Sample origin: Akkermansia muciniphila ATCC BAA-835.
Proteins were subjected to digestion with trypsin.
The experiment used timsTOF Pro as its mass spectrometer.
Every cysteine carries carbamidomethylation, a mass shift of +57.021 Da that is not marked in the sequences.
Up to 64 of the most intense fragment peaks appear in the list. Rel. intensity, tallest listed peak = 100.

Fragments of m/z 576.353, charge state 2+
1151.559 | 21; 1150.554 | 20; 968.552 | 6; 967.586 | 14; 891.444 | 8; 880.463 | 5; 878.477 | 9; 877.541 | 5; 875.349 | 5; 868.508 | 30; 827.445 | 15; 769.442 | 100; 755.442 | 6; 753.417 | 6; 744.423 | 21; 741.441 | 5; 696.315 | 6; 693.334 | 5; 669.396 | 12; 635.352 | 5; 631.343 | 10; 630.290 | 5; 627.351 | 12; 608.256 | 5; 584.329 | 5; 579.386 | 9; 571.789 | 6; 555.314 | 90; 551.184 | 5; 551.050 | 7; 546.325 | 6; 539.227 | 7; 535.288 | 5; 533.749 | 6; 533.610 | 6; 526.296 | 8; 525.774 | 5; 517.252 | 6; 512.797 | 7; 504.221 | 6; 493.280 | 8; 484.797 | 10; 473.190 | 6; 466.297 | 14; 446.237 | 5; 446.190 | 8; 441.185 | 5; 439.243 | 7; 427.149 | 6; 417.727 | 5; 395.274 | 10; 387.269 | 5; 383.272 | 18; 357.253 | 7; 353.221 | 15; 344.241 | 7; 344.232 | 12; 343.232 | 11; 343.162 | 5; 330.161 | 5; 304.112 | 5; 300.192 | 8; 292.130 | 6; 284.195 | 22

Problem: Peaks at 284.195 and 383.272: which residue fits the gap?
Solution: Gap: 99.077 | Match: valine (V) | Residue mass: 99.068

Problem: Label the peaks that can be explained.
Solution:
mz,ion
284.195,b3
300.192,internal VVT
343.232,y3
383.272,b4
466.297,b5-H2O
555.314,y5
579.386,b6-H2O
769.442,y7
868.508,y8
967.586,y9

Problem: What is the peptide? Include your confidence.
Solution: IAVVTIPDPVK
Est. probability: 99%